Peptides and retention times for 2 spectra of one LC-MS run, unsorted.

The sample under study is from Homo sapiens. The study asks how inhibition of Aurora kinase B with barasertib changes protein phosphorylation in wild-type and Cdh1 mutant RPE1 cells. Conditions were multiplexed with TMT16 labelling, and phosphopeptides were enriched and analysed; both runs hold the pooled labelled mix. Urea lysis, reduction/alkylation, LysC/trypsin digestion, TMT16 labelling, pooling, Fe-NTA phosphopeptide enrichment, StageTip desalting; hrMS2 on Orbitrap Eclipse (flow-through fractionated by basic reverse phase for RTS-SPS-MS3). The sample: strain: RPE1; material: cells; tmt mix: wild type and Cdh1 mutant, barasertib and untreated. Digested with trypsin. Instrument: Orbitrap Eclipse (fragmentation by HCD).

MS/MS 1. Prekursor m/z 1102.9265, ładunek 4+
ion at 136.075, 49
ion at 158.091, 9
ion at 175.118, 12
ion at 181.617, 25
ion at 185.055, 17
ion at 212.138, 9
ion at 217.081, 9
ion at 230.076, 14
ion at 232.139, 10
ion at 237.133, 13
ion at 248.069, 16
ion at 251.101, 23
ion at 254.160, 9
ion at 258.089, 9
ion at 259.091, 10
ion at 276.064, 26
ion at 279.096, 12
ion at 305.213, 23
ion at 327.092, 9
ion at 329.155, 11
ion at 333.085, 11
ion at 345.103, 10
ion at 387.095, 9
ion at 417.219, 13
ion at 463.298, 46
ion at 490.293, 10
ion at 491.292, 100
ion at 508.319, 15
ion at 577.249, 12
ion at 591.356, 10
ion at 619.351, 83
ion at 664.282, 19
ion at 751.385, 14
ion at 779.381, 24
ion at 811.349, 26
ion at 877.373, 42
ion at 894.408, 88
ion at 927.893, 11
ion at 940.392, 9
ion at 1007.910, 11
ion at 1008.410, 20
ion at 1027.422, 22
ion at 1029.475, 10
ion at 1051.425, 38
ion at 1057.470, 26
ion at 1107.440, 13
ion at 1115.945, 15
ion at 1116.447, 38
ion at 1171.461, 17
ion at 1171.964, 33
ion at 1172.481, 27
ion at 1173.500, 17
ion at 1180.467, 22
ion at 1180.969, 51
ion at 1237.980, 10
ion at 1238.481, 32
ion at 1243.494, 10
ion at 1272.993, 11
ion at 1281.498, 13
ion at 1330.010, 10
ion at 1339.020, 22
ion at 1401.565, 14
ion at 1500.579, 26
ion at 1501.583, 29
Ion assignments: y1 +R (175.118), y2 +G (232.139), y4 +AN (417.219), y5 +C[Carbamidomethyl] (577.249), y6 +S (664.282), y7 +F (811.349), y8 +E (940.392), y9 +S (1027.422), y11 +SE (1243.494), y13 +PC[Carbamidomethyl] (1500.579), y15++ +PR (877.373), y16++ +T (927.893), y17++ +C[Carbamidomethyl] (1007.910), y18++ +S (1051.425), y19++ +E (1115.945), y20++ +E (1180.467), y21++ +D (1237.980), y22++ +S (1281.498), b1 +[TMTpro]-W (491.292), b2 +Q (619.351), b3 +C[Carbamidomethyl] (779.381), b4 +D (894.408), b5 +Y (1057.470), b8 +DND (1401.565), y1-NH3 (158.091), y3-NH3 (329.155), y19-NH3++ (1107.440), y20-H2O++ (1171.461), y20-NH3++ (1171.964), y22-NH3++ (1272.993), y23-NH3++ (1330.010), a1 (463.298), a2 (591.356), a3 (751.385), a5 (1029.475), int. ES (217.081), int. DN (230.076), int. SC[Carbamidomethyl] (248.069), int. DY-CO (251.101), int. PR (254.160), int. PC[Carbamidomethyl] (258.089), int. EE (259.091), int. C[Carbamidomethyl]D (276.064), int. DY (279.096), int. DC[Carbamidomethyl]G (333.085), int. DND (345.103), immonium Y (136.075), cleaved tag (305.213), y17++ iso1 (1008.410), y20++ iso1 (1180.969), y13 iso1 (1501.583)
Likeliest peptide: [TMTpro]-WQC[Carbamidomethyl]DYDNDC[Carbamidomethyl]GDNSDEESC[Carbamidomethyl]TPRPC[Carbamidomethyl]SESEFSC[Carbamidomethyl]ANGR - 0.99
Eluted at 35.7 min

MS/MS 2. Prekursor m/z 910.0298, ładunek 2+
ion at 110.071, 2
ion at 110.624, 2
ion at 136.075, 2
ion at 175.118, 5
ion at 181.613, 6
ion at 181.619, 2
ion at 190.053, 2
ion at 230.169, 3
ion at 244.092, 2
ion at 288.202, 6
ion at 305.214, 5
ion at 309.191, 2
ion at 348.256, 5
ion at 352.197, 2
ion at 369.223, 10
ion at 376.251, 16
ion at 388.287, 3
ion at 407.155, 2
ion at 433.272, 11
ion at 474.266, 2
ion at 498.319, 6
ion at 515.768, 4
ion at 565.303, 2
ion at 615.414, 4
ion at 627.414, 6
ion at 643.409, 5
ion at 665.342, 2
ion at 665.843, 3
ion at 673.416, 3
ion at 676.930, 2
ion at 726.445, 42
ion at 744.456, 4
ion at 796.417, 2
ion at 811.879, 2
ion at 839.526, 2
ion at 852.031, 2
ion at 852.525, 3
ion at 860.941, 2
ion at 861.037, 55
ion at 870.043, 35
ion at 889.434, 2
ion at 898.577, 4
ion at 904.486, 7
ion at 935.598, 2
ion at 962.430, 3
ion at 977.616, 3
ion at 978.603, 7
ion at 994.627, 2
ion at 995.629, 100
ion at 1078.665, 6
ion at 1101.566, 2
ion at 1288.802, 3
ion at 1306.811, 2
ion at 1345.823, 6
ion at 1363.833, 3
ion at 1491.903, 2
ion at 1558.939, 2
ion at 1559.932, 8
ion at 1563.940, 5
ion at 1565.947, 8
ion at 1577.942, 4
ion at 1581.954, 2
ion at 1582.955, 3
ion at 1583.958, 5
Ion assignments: y1 +R (175.118), y3 +PP (369.223), y5 +PK[TMTpro] (898.577), y6 +P (995.629), y6++ (498.319), b1 +[TMTpro]-A (376.251), b2 +G (433.272), b4 +PL (643.409), y3-NH3 (352.197), y6-NH3 (978.603), y7-H3PO4 (1078.665), y9-H3PO4 (1288.802), y10-H3PO4 (1345.823), y10-H3PO4++ (673.416), b5-H3PO4 (726.445), b8-H3PO4++ (676.930), a1 (348.256), a4 (615.414), precursor-H3PO4++ (861.037), int. PPK[TMTpro] (627.414), cleaved tag (305.214)
Likeliest peptide: [TMTpro]-AGPLT[Phospho]PPK[TMTpro]PPR - 0.99
Eluted at 34.4 min